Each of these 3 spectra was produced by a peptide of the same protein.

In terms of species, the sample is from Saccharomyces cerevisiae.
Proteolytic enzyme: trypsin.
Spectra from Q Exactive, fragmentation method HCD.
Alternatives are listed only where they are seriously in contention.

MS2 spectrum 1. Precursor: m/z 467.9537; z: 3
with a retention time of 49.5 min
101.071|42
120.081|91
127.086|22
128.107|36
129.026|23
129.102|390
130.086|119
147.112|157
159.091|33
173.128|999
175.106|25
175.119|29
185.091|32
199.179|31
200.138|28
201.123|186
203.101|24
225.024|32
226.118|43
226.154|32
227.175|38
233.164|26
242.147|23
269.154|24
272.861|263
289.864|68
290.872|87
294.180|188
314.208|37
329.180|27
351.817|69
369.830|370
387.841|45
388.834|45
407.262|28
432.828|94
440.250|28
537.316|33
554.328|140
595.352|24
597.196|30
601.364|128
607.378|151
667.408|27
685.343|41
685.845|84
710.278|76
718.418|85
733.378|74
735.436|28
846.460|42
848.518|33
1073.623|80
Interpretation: SIKPQLQSLLFK
How sure: 99%
Ions assigned:
  173.128 a2+
  129.102 y1-H2O+
  294.180 y2+
  201.123 b2+
  147.112 y1+
  607.378 y5+
  554.328 b5+
  601.364 y10++
  130.086 y1-NH3+
  120.081 immonium F
  1073.623 y9+
  226.118 internal PQ
  101.071 immonium Q
  227.175 internal LL
  314.208 internal SLL
  537.316 y9++
  848.518 y7+
  226.154 internal KP
  199.179 internal LL-CO
  735.436 y6+
  407.262 y3+
  667.408 b6+
  329.180 internal LQS
  269.154 b5-NH3++
  242.147 internal QL

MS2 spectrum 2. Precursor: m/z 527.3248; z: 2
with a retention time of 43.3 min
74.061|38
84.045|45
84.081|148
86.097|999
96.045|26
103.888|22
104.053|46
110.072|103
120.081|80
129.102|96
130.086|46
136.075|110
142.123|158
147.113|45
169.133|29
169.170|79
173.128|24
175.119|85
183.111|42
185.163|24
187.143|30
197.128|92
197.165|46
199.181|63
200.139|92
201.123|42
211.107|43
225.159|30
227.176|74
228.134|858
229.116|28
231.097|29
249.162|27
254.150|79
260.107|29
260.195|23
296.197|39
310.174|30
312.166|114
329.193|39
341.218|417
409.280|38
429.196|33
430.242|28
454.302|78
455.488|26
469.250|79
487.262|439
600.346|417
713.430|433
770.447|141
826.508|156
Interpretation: INILIGTPGR
How sure: 99%
Ions assigned:
  86.097 immonium L/I
  228.134 b2+
  487.262 y5+
  713.430 y7+
  341.218 b3+
  600.346 y6+
  826.508 y8+
  312.166 y3-NH3+
  200.139 a2+
  175.119 y1+
  469.250 y5-H2O+
  454.302 b4+
  227.176 internal IL
  199.181 internal IL-CO
  211.107 b2-NH3+
  329.193 y3+
  74.061 immonium T
  430.242 y4+

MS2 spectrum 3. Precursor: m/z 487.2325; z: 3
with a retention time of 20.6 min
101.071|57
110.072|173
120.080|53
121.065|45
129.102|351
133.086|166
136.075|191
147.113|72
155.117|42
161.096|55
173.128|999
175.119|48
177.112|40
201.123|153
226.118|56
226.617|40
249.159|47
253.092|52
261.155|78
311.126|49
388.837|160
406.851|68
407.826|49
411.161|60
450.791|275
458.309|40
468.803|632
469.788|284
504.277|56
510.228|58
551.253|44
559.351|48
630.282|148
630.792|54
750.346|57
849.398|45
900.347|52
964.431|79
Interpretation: TVGTHDVMDGSVNK
How sure: 99%
Ions assigned:
  173.128 a2+
  129.102 y1-H2O+
  110.072 immonium H
  201.123 b2+
  630.282 y12++
  964.431 y9+
  261.155 y2+
  147.113 y1+
  411.161 internal GTHD
  750.346 y7+
  504.277 y5+
  551.253 y10++

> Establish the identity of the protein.
ATP-dependent RNA helicase HCA4 (HCA4, P20448).

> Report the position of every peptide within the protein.
INILIGTPGR (163-172), TVGTHDVMDGSVNK (245-258), SIKPQLQSLLFK (428-439).

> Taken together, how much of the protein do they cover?
The protein has 770 residues and they cover 36 of them (5%).